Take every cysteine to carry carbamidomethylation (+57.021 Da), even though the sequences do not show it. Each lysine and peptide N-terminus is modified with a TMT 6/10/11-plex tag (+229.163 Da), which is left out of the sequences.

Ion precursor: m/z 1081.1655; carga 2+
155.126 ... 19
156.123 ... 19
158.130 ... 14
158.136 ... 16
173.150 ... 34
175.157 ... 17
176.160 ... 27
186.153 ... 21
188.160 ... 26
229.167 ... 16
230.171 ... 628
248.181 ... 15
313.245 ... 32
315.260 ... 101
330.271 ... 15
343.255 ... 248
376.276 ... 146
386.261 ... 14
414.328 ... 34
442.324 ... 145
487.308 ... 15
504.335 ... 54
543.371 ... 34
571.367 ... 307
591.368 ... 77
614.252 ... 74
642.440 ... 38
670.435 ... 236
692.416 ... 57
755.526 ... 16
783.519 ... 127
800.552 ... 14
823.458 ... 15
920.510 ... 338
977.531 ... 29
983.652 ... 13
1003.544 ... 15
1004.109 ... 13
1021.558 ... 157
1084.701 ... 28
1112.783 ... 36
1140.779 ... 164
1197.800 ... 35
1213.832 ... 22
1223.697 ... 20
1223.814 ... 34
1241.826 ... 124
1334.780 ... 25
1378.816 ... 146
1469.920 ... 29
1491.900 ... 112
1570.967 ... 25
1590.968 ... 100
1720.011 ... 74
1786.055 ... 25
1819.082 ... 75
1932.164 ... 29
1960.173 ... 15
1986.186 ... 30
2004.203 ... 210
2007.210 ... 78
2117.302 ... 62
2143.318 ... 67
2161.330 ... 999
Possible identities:
#1 LVEVIKTPMTSQK - high, 99%
Modifications: only the fixed ones; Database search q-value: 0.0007; Species: Homo sapiens; Order taken from the database: none
Fragment matches: {"y1": 376.28, "y2": 504.34, "y3": 591.37, "y4": 692.42, "y5": 823.46, "y6": 920.51, "y7": 1021.56, "y8": 1378.82, "y9": 1491.90, "y10": 1590.97, "y11": 1720.01, "y12": 1819.08, "b1": 343.26, "b2": 442.32, "b3": 571.37, "b4": 670.44, "b5": 783.52, "b6": 1140.78, "b7": 1241.83, "b9": 1469.92, "b10": 1570.97, "b12": 1786.06, "y2-17": 487.31, "y7-18": 1003.54, "b7-18": 1223.81, "a1": 315.26, "a2": 414.33, "a3": 543.37, "a4": 642.44, "a5": 755.53, "a6": 1112.78, "a7": 1213.83, "precursor": 2161.33, "intact tag": 230.17}

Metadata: Sample origin: Homo sapiens. The proteins underwent trypsin digestion. Mass spectrometer used: Q Exactive HF-X. Fragments with a clear isotope pattern were recalculated as singly charged ions.